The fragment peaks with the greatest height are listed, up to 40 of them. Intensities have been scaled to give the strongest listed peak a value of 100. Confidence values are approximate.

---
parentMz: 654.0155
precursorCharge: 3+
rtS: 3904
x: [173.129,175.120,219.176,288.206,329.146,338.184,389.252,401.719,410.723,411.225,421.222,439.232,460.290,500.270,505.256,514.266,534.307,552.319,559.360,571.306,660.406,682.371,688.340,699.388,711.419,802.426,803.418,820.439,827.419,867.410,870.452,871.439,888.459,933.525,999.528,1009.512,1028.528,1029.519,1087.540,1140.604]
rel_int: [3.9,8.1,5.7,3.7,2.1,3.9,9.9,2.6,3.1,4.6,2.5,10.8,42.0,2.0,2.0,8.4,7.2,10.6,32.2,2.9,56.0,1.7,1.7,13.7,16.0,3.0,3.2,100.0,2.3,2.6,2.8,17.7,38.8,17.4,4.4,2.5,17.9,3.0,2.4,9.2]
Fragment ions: nothing assigned
Candidates, best first: no confident match
Neutral mass: 1959.025 Da

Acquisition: The biological source of the sample is Homo sapiens. The sample: material: laser-microdissected glomeruli (FFPE kidney biopsy); clinical group: dense deposit disease. Protease: trypsin.